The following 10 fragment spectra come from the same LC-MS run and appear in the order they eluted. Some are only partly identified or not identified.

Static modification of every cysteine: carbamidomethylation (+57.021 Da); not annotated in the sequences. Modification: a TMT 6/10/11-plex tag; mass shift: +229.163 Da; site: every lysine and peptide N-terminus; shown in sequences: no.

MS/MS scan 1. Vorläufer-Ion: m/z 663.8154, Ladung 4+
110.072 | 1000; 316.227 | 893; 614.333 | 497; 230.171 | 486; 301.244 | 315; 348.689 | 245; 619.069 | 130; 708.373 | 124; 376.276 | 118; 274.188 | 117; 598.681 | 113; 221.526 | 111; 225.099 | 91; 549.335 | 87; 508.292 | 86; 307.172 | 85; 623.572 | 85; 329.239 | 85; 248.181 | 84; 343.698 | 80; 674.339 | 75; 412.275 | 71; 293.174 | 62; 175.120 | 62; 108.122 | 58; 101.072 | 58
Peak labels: 376.276 is y1+; 316.227 is y3++; 329.239 is b1+; 307.172 is b3++; 508.292 is y7-H3PO4++; 614.333 is y9-H3PO4++; 708.373 is y11-H3PO4++; 412.275 is b2-CH4SO+; 549.335 is b3-CH4SO+; 348.689 is b4-H2O++; 301.244 is a1+; 225.099 is int HS; 101.072 is immonium Q; 110.072 is immonium H; 230.171 is intact tag
Potential peptides:
* VM[+15.9949]HTQCHSTPDS[+79.9663]AEDVRK (0.70)
* VM[+15.9949]HTQCHST[+79.9663]PDSAEDVRK (0.10)
* VM[+15.9949]HT[+79.9663]QCHSTPDSAEDVRK (0.05)
Same sequence; the site is what is uncertain.
From protein: Alpha-2-HS-glycoprotein (Ahsg, P29699)
Protein positions: 127-144

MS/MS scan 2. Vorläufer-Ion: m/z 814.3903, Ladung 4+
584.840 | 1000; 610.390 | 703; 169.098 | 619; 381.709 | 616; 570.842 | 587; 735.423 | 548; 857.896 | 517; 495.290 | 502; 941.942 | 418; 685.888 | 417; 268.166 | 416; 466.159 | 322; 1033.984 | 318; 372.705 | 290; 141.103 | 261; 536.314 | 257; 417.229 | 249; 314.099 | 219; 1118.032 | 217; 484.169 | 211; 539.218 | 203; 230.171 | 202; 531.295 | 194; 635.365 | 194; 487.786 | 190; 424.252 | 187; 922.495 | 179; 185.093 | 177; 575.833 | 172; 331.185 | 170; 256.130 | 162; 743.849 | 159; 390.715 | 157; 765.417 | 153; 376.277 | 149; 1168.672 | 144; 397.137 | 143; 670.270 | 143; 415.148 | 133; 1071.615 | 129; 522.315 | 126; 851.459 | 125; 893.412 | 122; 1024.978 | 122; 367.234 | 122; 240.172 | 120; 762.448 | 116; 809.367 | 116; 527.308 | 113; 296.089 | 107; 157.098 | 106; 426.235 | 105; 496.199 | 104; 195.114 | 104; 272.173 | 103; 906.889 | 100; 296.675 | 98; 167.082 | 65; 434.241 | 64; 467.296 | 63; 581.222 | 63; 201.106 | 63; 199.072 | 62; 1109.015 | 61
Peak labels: 272.173 is y2+; 906.889 is y15++; 424.252 is b2+; 495.290 is b3+; 296.675 is b4++; 390.715 is b6++; 851.459 is b7+; 426.235 is b7++; 922.495 is b8+; 743.849 is y13-H3PO4++; 809.367 is y14-H3PO4++; 857.896 is y15-H3PO4++; 893.412 is y16-H3PO4++; 941.942 is y17-H3PO4++; 1033.984 is y19-H3PO4++; 1118.032 is y21-H3PO4++; 331.185 is b5-H2O++; 381.709 is b6-H2O++; 417.229 is b7-H2O++; 467.296 is a3+; 256.130 is int APS; 230.171 is intact tag
Potential peptides:
* GHAPSTAAPAPSPAPMSSSVQS[+79.9663]DEERQPR (0.25)
* GHAPSTAAPAPSPAPMSS[+79.9663]SVQSDEERQPR (0.20)
* GHAPSTAAPAPSPAPMS[+79.9663]SSVQSDEERQPR (0.20)
* GHAPSTAAPAPSPAPMSSS[+79.9663]VQSDEERQPR (0.20)
Same sequence; the site is what is uncertain.
From protein: Transmembrane protein 163 (Tmem163, Q8C996)
Protein positions: 24-52

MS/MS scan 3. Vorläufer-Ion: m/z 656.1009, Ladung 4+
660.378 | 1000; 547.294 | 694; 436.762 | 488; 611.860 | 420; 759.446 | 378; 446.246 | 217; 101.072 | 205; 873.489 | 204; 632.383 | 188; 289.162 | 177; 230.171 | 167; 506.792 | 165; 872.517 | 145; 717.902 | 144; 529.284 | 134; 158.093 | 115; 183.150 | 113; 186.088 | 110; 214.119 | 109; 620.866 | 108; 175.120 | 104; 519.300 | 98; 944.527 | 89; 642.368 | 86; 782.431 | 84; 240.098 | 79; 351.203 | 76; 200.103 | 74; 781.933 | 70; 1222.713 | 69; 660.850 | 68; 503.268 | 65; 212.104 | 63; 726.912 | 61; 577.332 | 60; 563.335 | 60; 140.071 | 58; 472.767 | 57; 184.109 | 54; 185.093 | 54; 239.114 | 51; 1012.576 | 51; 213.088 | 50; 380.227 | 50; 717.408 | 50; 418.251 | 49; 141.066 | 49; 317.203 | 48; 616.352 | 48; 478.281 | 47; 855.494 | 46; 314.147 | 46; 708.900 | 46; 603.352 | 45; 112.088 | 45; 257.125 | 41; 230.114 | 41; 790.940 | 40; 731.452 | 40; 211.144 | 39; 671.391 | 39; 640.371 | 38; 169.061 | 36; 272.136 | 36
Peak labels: 175.120 is y1+; 289.162 is y2+; 872.517 is y5+; 436.762 is y5++; 660.850 is y9++; 317.203 is b1+; 446.246 is b2+; 547.294 is b3+; 660.378 is b4+; 759.446 is b5+; 873.489 is b6+; 944.527 is b7+; 158.093 is y1-NH3+; 272.136 is y2-NH3+; 478.281 is y6-H3PO4++; 1012.576 is y7-H3PO4+; 506.792 is y7-H3PO4++; 563.335 is y8-H3PO4++; 1222.713 is y9-H3PO4+; 611.860 is y9-H3PO4++; 529.284 is b3-H2O+; 642.368 is b4-H2O+; 418.251 is a2+; 519.300 is a3+; 632.383 is a4+; 731.452 is a5+; 183.150 is int PL-CO; 186.088 is int NA; 200.103 is int AQ; 211.144 is int PL; 212.104 is int QT-H2O; 214.119 is int VN; 230.114 is int QT; 257.125 is int QQ; 314.147 is int NAQ; 101.072 is immonium Q; 112.088 is immonium R-NH3; 230.171 is intact tag
Potential peptides:
* SETLVNAQQTPLGT[+79.9663]PKENR (0.99)
Precursor error: +4.5 ppm
Share of listed intensity explained: 80%
From protein: Paralemmin-1 (Palm, Q9Z0P4)
Protein positions: 132-150

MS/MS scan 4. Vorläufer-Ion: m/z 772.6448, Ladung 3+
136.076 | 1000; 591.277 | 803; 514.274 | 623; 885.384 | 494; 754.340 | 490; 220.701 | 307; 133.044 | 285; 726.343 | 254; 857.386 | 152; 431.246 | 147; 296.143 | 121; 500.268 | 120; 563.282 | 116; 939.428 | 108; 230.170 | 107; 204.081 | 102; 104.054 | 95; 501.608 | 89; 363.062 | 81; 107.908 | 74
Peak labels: 514.274 is y5+; 431.246 is b2+; 591.277 is b3+; 754.340 is b4+; 885.384 is b5+; 563.282 is a3+; 726.343 is a4+; 857.386 is a5+; 104.054 is immonium M; 133.044 is immonium C(cam); 136.076 is immonium Y; 230.170 is intact tag
Potential peptides:
* SNCYMVCAGESM[+15.9949]S[+79.9663]PGQGR (0.75)
* SNCYMVCAGES[+79.9663]M[+15.9949]SPGQGR (0.15)
Same sequence; the site is what is uncertain.
From protein: Ryanodine receptor 2 (Ryr2, E9Q401)
Protein positions: 1483-1500

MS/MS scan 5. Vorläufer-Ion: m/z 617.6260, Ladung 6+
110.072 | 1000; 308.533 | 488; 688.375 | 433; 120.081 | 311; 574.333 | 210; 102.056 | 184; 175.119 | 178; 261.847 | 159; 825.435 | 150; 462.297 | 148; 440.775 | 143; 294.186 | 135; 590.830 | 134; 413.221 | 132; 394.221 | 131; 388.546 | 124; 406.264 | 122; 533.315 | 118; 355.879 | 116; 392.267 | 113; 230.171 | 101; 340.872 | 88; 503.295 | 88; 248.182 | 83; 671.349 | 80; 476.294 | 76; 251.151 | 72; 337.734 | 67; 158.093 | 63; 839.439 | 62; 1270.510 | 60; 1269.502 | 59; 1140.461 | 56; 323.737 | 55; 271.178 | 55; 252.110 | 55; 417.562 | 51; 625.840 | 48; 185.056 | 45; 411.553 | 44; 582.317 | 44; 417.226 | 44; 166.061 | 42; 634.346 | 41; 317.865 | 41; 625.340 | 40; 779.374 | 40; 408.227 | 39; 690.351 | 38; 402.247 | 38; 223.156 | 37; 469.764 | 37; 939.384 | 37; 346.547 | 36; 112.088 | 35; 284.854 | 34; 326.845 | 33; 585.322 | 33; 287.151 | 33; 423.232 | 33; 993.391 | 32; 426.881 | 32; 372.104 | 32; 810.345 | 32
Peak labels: 175.119 is y1+; 402.247 is y3+; 503.295 is y4+; 574.333 is y5+; 688.375 is y6+; 825.435 is y7+; 413.221 is y7++; 469.764 is y8++; 337.734 is b2++; 406.264 is b3++; 271.178 is b3+++; 326.845 is b4+++; 426.881 is b7+++; 158.093 is y1-NH3+; 671.349 is y6-NH3+; 440.775 is b4-H3PO4++; 476.294 is b5-H3PO4++; 533.315 is b6-H3PO4++; 590.830 is b7-H3PO4++; 634.346 is b8-H3PO4++; 223.156 is int LH-CO; 251.151 is int LH; 252.110 is int HN; 102.056 is immonium E; 110.072 is immonium H; 112.088 is immonium R-NH3; 120.081 is immonium F; 230.171 is intact tag
Potential peptides:
* KSHS[+79.9663]ANDSEEFFREDDSGADLHNATNLR (0.90)
* KS[+79.9663]HSANDSEEFFREDDSGADLHNATNLR (0.10)
Same sequence; the site is what is uncertain.
Precursor error: +4.5 ppm
Share of listed intensity explained: 60%

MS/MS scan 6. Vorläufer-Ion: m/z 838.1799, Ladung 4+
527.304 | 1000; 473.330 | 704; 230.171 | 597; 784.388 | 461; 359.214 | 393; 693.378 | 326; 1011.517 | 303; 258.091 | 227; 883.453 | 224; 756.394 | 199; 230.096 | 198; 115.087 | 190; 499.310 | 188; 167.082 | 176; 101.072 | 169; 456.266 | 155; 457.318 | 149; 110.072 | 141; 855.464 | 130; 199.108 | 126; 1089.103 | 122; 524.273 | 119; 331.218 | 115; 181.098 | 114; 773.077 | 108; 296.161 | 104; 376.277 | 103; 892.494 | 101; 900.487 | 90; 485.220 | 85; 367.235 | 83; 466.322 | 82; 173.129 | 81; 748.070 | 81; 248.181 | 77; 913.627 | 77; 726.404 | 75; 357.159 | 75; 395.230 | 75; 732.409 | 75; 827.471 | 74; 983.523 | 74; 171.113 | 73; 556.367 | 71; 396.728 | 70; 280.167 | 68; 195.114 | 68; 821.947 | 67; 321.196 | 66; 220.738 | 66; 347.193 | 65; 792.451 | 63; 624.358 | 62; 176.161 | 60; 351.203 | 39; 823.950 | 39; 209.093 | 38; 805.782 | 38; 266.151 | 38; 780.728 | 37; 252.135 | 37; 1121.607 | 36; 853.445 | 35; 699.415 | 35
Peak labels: 376.277 is y1+; 473.330 is y2+; 359.214 is b1+; 456.266 is b2+; 527.304 is b3+; 624.358 is b4+; 784.388 is b5+; 883.453 is b6+; 1011.517 is b7+; 556.367 is y3-H3PO4+; 913.627 is y4-H3PO4+; 457.318 is y4-H3PO4++; 823.950 is y11-H3PO4++; 331.218 is a1+; 499.310 is a3+; 756.394 is a5+; 855.464 is a6+; 983.523 is a7+; 171.113 is int PT-CO; 181.098 is int PT-H2O; 195.114 is int PP; 199.108 is int PT; 230.096 is int PC-CO; 258.091 is int PC; 266.151 is int PAP; 296.161 is int PPT; 357.159 is int PCV; 395.230 is int PPTV; 485.220 is int PCVQ; 524.273 is int PPTVE; 101.072 is immonium Q; 230.171 is intact tag
Potential peptides:
* EPAPCVQPPTVEANAM[+15.9949]QTGDKT[+79.9663]PK (0.99)
Precursor error: +6.0 ppm
Share of listed intensity explained: 71%
From protein: Breast carcinoma-amplified sequence 1 homolog (Bcas1, Q80YN3)
Protein positions: 570-593

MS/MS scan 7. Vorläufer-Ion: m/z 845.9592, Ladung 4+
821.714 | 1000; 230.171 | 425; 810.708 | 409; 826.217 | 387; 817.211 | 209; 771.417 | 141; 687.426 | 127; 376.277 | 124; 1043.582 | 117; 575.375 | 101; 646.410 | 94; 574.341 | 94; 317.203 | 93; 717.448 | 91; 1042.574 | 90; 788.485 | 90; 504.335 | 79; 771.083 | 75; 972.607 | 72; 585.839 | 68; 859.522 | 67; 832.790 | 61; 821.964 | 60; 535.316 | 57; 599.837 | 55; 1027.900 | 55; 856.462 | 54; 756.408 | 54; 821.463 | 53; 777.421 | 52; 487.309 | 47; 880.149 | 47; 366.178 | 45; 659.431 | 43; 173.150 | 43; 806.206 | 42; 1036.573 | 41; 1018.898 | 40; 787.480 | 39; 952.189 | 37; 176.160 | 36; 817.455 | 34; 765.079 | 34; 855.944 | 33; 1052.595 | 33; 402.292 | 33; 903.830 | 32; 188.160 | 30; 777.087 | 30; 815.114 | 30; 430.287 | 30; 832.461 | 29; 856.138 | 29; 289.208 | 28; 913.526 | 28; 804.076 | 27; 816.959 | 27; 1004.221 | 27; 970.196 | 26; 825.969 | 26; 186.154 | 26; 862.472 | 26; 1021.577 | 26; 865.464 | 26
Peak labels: 376.277 is y1+; 504.335 is y2+; 575.375 is y3+; 646.410 is y4+; 717.448 is y5+; 788.485 is y6+; 859.522 is y7+; 972.607 is y8+; 317.203 is b1+; 430.287 is b2+; 487.309 is b3+; 574.341 is b4+; 687.426 is b5+; 913.526 is b7+; 535.316 is b8++; 599.837 is b9++; 1052.595 is b8-NH3+; 855.944 is b15-H3PO4++; 289.208 is a1+; 402.292 is a2+; 659.431 is a5+; 821.463 is precursor-H3PO4++++; 230.171 is intact tag
Potential peptides:
* SIGSLPEREPSASTS[+79.9663]QKDLAAAAAQK (0.35)
* SIGSLPEREPSAS[+79.9663]TSQKDLAAAAAQK (0.25)
* SIGSLPEREPS[+79.9663]ASTSQKDLAAAAAQK (0.20)
* SIGSLPEREPSAST[+79.9663]SQKDLAAAAAQK (0.15)
Same sequence; the site is what is uncertain.
From protein: G protein-regulated inducer of neurite outgrowth 1 (Gprin1, Q3UNH4)
Protein positions: 665-690

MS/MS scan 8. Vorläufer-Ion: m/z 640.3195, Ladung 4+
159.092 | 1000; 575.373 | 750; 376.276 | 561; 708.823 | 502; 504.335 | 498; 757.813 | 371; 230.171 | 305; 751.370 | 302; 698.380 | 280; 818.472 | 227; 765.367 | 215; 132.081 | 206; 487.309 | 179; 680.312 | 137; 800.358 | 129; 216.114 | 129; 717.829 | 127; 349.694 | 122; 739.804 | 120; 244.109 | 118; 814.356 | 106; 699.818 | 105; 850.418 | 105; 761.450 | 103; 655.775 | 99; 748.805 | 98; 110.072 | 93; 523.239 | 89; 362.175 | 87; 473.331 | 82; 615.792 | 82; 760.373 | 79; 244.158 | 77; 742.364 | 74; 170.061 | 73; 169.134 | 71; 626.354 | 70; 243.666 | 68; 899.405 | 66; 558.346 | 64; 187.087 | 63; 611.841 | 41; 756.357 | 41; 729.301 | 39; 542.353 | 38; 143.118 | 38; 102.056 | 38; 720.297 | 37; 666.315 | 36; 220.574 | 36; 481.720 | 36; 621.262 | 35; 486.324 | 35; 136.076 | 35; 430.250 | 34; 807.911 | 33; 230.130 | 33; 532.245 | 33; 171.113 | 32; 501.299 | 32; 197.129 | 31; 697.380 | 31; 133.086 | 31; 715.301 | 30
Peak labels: 376.276 is y1+; 504.335 is y2+; 575.373 is y3+; 761.450 is y4+; 818.472 is y5+; 501.299 is b2+; 621.262 is b8++; 729.301 is b10++; 757.813 is b11++; 814.356 is b12++; 899.405 is b14++; 486.324 is y2-H2O+; 487.309 is y2-NH3+; 244.158 is y2-NH3++; 558.346 is y3-NH3+; 698.380 is b4-H3PO4+; 349.694 is b4-H3PO4++; 481.720 is b6-H2O++; 532.245 is b7-H2O++; 615.792 is b9-H3PO4++; 655.775 is b9-H2O++; 680.312 is b10-H3PO4++; 720.297 is b10-H2O++; 708.823 is b11-H3PO4++; 748.805 is b11-H2O++; 765.367 is b12-H3PO4++; 850.418 is b14-H3PO4++; 143.118 is int GL-CO; 171.113 is int GL; 216.114 is int GW-CO; 244.109 is int GW; 102.056 is immonium E; 159.092 is immonium W; 230.171 is intact tag
Potential peptides:
* DRQS[+79.9663]PSTCSEGLLGWAQK (0.95)
Precursor error: +3.4 ppm
Share of listed intensity explained: 74%
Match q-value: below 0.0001
From protein: 182 kDa tankyrase-1-binding protein (Tnks1bp1, P58871)
Protein positions: 710-727

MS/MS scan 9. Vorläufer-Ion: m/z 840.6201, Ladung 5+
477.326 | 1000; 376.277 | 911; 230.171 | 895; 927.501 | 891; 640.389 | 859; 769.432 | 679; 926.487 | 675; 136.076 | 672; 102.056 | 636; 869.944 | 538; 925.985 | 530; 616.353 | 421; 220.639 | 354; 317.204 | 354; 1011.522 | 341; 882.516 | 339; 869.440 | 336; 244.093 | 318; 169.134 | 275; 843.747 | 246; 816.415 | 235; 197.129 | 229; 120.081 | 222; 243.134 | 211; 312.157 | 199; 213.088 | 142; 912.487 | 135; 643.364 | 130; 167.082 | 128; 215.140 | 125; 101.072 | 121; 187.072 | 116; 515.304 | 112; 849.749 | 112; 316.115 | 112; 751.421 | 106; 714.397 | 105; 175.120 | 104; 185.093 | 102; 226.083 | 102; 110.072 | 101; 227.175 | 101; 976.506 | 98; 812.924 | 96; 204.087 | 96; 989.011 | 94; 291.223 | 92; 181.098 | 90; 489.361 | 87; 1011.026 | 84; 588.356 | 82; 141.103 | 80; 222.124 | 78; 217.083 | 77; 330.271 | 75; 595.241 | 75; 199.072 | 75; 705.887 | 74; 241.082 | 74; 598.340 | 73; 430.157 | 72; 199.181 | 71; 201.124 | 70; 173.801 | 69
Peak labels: 376.277 is y1+; 477.326 is y2+; 640.389 is y3+; 769.432 is y4+; 882.516 is y5+; 317.204 is b1+; 515.304 is b3+; 616.353 is b4+; 927.501 is b7+; 869.440 is b13++; 925.985 is b14++; 976.506 is b15++; 751.421 is y4-H2O+; 598.340 is b4-H2O+; 1011.026 is b16-H3PO4++; 588.356 is a4+; 167.082 is int PS-H2O; 169.134 is int PV-CO; 185.093 is int PS; 187.072 is int EG; 197.129 is int PV; 199.072 is int SE-H2O; 199.181 is int IL-CO; 213.088 is int DP; 215.140 is int LT; 217.083 is int SE; 226.083 is int NE-H2O; 227.175 is int IL; 243.134 is int EI; 244.093 is int NE; 312.157 is int PVD; 316.115 is int EGE; 430.157 is int NEGE; 101.072 is immonium Q; 102.056 is immonium E; 136.076 is immonium Y; 230.171 is intact tag; 869.944 is b13++ iso1; 926.487 is b14++ iso1
Potential peptides:
* SPTTPVDPERQWNLTS[+79.9663]PSEETLNEGEILEYTK (0.70)
* SPTTPVDPERQWNLTSPS[+79.9663]EETLNEGEILEYTK (0.10)
* SPTTPVDPERQWNLTSPSEET[+79.9663]LNEGEILEYTK (0.05)
Same sequence; the site is what is uncertain.
From protein: Calmodulin-regulated spectrin-associated protein 2 (Camsap2, Q8C1B1)
Protein positions: 836-867

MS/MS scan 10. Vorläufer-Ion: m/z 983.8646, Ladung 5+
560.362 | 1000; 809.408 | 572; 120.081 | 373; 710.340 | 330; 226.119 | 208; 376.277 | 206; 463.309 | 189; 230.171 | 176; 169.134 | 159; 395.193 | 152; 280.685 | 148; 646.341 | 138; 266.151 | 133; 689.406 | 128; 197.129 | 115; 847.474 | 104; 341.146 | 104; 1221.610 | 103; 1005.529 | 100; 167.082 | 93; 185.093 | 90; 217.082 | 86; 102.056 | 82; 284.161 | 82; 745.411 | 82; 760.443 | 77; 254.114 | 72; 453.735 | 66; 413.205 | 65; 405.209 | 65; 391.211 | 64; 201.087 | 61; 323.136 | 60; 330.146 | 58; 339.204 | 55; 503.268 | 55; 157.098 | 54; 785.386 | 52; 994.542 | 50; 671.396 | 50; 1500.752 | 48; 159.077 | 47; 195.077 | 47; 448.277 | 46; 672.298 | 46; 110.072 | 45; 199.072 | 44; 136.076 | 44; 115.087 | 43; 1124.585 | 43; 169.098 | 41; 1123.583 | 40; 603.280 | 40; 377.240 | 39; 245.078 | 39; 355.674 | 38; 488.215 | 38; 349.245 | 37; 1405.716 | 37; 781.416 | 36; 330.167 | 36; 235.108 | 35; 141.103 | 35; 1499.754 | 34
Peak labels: 376.277 is y1+; 463.309 is y2+; 560.362 is y3+; 280.685 is y3++; 689.406 is y4+; 760.443 is y5+; 847.474 is y6+; 994.542 is y7+; 1499.754 is y12+; 377.240 is b1+; 448.277 is b2+; 710.340 is b4+; 809.408 is b5+; 1005.529 is b7+; 1221.610 is b9+; 1405.716 is b11+; 671.396 is y4-H2O+; 1124.585 is y8-NH3+; 646.341 is b4-CH4SO+; 745.411 is b5-CH4SO+; 349.245 is a1+; 781.416 is a5+; 157.098 is int PS-CO; 159.077 is int SA; 167.082 is int PS-H2O; 169.134 is int VP-CO; 185.093 is int PS; 197.129 is int VP; 199.072 is int SE-H2O; 201.087 is int AE; 217.082 is int SE; 226.119 is int PQ; 235.108 is int SF; 245.078 is int DE; 266.151 is int PVS-H2O; 284.161 is int PVS; 330.167 is int SEL; 339.204 is int PQI; 341.146 is int DPQ; 413.205 is int PVSE; 603.280 is int PYENV; 102.056 is immonium E; 120.081 is immonium F; 136.076 is immonium Y; 230.171 is intact tag; 1500.752 is y12+ iso1
Potential peptides:
* FAM[+15.9949]DVPVSELAETDENSDPQIIS[+79.9663]PYENVPSSSFFSAEPSK (0.50)
* FAM[+15.9949]DVPVSELAETDENS[+79.9663]DPQIISPYENVPSSSFFSAEPSK (0.10)
* FAM[+15.9949]DVPVSELAET[+79.9663]DENSDPQIISPYENVPSSSFFSAEPSK (0.10)
* FAM[+15.9949]DVPVSELAETDENSDPQIISPY[+79.9663]ENVPSSSFFSAEPSK (0.05)
Same sequence; the site is what is uncertain.

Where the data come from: organism=Mus musculus. Sample details: method: TMT labelled, phosphopeptide enrichment, LC-MS/MS. The protease used was trypsin. These are HCD spectra.